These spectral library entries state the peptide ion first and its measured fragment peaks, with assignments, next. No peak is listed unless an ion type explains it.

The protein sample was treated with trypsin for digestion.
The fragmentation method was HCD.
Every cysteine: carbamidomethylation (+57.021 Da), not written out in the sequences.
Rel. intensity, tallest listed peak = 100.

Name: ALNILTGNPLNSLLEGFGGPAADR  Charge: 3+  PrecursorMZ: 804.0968
157.134 (12) a2 | 175.119 (23) y1 | 183.149 (6) int PL-CO | 185.128 (14) b2 | 200.139 (12) int LN-CO | 211.144 (6) int PL | 215.139 (6) int LT | 228.133 (14) int LN |
243.134 (7) int LE | 265.139 (3) y5 2+ | 290.145 (8) y2 | 297.156 (3) int GPAA | 299.171 (55) b3 | 325.186 (15) int NPL | 341.219 (8) int LNI | 361.183 (8) y3 |
384.260 (19) a4 | 386.205 (3) int LTGN | 412.258 (32) b4 | 525.344 (12) b5 | 529.272 (26) y5 | 569.269 (3) y6-NH3 | 586.294 (43) y6 | 609.364 (7) b6-NH3 |
626.386 (8) b6 | 638.387 (4) int PLNSLL | 643.315 (93) y7 | 780.420 (14) b8-NH3 | 790.382 (36) y8 | 797.442 (18) b8 | 847.404 (100) y9 | 958.437 (11) y10-H2O |
976.446 (67) y10 | 1007.579 (3) b10 | 1089.529 (50) y11 | 1190.656 (8) b12-H2O | 1191.644 (6) b12-NH3 | 1202.625 (8) y12 | 1208.669 (8) b12 | 1289.658 (9) y13 |
1304.722 (3) b13-NH3 | 1403.692 (11) y14 | 1613.810 (5) y16 | 1614.825 (6) y16 M+1
Reliability: 99%

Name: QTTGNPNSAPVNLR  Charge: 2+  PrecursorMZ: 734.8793
175.119 (13) y1 | 212.102 (12) b2-H2O | 230.113 (7) b2 | 273.119 (7) int TGN | 484.213 (12) b5-H2O | 598.367 (44) y5 | 725.875 (13) prec-H2O 2+ | 726.374 (25) prec-NH3 2+ |
756.437 (26) y7 | 870.482 (12) y8 | 967.528 (100) y9 | 1138.590 (11) y11 | 1239.633 (11) y12
Reliability: 99%

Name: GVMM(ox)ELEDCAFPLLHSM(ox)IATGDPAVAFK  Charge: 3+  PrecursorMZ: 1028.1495
147.112 (13) y1 | 169.097 (6) int PA | 183.149 (12) int PL-CO | 211.143 (6) int PL | 243.135 (5) int EL | 277.086 (20) int M(ox)E | 279.084 (16) int MM(ox) | 288.137 (23) b3 |
294.181 (24) y2 | 339.202 (12) int PAVA | 365.218 (27) y3 | 390.167 (5) int M(ox)EL | 408.127 (19) int MM(ox)E | 435.173 (12) b4 | 464.289 (11) y4 | 500.218 (6) b5-CH4SO |
564.221 (6) b5 | 632.377 (100) y6 | 730.867 (17) y14 2+ | 804.426 (12) y8 | 892.480 (30) y17 2+ | 966.010 (12) y18 2+ | 976.517 (19) y10 | 1081.541 (11) y20 2+ |
1089.584 (13) y11 | 1139.052 (19) y21 2+ | 1195.070 (15) y22-NH3 2+ | 1203.577 (15) y22 2+ | 1323.678 (11) y13 | 1324.654 (19) y24 2+ | 1460.717 (19) y14
Reliability: 95%

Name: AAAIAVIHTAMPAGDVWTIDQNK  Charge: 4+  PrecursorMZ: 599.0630
141.102 (7) int PA-CO | 143.082 (43) b2 | 157.134 (16) int AI-CO | 159.092 (100) imm(W) | 169.097 (24) int PA | 185.128 (11) int AI | 214.118 (46) b3 | 226.118 (18) int PAG |
244.093 (12) int DQ | 244.129 (8) y2-NH3 | 256.166 (7) int AAI | 261.155 (24) y2 | 299.208 (16) a4 | 327.203 (12) b4 | 341.145 (82) int PAGD | 371.203 (13) y3-H2O |
372.187 (23) y3-NH3 | 389.212 (17) y3 | 440.216 (8) int PAGDV | 441.195 (7) int HTAM | 444.219 (13) y7-NH3 2+ | 487.217 (8) y4-NH3 | 497.310 (10) b6 | 504.240 (52) y4 |
617.325 (54) y5 | 718.372 (89) y6 | 747.454 (7) b8 | 848.500 (10) b9 | 886.445 (12) y7-H2O | 887.435 (11) y7-NH3 | 901.523 (15) b10-H2O | 904.451 (51) y7 |
919.540 (32) b10 | 1050.577 (41) b11
Reliability: 99%